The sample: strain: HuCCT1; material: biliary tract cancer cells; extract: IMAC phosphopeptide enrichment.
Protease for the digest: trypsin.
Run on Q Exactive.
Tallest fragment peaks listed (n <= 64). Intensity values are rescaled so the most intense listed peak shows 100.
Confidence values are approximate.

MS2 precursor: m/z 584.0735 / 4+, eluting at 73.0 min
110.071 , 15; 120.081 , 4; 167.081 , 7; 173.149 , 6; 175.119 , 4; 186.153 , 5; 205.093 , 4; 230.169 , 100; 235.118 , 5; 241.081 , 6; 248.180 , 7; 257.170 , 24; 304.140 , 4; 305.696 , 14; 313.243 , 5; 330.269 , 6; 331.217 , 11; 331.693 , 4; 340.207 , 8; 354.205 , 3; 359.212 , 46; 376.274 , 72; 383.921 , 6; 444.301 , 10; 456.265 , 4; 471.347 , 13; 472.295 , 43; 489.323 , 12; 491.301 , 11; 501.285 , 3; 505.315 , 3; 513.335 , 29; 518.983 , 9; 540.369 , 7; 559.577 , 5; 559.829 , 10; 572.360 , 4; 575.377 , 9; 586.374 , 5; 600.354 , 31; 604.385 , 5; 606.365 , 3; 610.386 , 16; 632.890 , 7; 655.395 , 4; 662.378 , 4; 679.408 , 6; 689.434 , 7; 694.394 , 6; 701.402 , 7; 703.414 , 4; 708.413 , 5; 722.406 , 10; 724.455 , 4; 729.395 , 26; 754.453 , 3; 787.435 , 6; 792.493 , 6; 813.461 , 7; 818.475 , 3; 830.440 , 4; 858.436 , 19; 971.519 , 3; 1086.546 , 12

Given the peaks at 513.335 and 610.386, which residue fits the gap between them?
That is a gap of 97.051, so it matches proline (P) (residue mass 97.053).

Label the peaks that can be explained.
110.071: imm. H
230.169: intact tag
235.118: PH internal
257.170: y2++
305.696: y3++
331.217: a1
340.207: y4-H3PO4++
359.212: b1
376.274: y1
444.301: a2
471.347: K(tmt)L internal
472.295: b2
513.335: y2
559.577: precursor-H3PO4++++
559.829: precursor-H3PO4++++ M+1
572.360: a3
575.377: y6-H3PO4++
586.374: LDK(tmt) internal
600.354: b3
610.386: y3
632.890: y7-H3PO4++
679.408: y4-H3PO4
689.434: y8-H3PO4++
701.402: a4
722.406: b8++
729.395: b4
792.493: y5-H3PO4
813.461: b10-H3PO4++
818.475: y10-H3PO4++
830.440: a5
858.436: b5
971.519: b6
1086.546: b7

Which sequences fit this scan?
(tmt)-EIQEELDK(tmt)LS(ph)PHK(tmt)
Posterior probability: 99%
Lower-ranked matches: none found

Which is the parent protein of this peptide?
Protein moonraker (KIAA0753, Q2KHM9), residues 278 to 290.

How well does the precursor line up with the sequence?
A theoretical m/z of 584.0735 puts the error at 0.0 ppm.